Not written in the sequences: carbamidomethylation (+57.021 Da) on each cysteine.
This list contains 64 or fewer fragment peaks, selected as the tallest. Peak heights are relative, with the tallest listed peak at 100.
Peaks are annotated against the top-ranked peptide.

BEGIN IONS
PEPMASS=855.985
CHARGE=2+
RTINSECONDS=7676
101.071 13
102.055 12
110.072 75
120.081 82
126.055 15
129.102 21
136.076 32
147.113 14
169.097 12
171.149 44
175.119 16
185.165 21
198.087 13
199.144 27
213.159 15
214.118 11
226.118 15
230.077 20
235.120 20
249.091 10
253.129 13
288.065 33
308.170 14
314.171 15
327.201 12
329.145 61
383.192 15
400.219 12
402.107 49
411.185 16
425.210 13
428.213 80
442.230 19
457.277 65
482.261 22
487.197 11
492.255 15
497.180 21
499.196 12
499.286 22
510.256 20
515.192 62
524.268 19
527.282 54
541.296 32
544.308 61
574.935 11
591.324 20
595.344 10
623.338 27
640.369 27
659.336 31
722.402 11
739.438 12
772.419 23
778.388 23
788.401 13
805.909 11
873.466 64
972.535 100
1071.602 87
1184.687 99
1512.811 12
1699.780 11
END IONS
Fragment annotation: 129.10 (y1-H2O); 147.11 (y1); 171.15 (a2); 185.17 (VL-CO internal); 199.14 (b2); 213.16 (VL internal); 214.12 (NV internal); 230.08 (DN internal); 314.17 (b3); 327.20 (NVL internal); 329.15 (VDN internal); 400.22 (a4); 411.19 (b4-NH3); 428.21 (b4); 442.23 (DNVL internal); 457.28 (y4); 499.29 (a5); 510.26 (b5-NH3); 527.28 (b5); 544.31 (y5); 623.34 (b6-NH3); 640.37 (b6); 659.34 (y6); 722.40 (b7-NH3); 739.44 (b7); 772.42 (y7); 873.47 (y8); 972.54 (y9); 1071.60 (y10); 1184.69 (y11)
Peptide: VVDNVLVVTLDSPNVK (0.99)
Modifications: none | Elemental formula: C76H131N19O25 | Theoretical neutral mass: 1709.9564 Da | Bonds covered: 12 of 15 | Measured neutral mass: 1709.955 Da | Order not fixed by the main ion series: P13-V15

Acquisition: The biological material was derived from Aedes aegypti aegypti. Aedes aegypti females were injected with dsRNA against eggshell organizing factor 1 (EOF1) or a firefly luciferase control, then blood fed. Eggshells from mature follicles were isolated and their proteins compared by proteomics to find proteins changed by EOF1 knockdown. Experimental condition: material: eggshell from mature ovarian follicles; extract: 6 M guanidine hydrochloride extraction, gel band; time: 4 days after blood meal. The peptides result from digestion with trypsin. Measurements were performed with Q Exactive Plus as the instrument.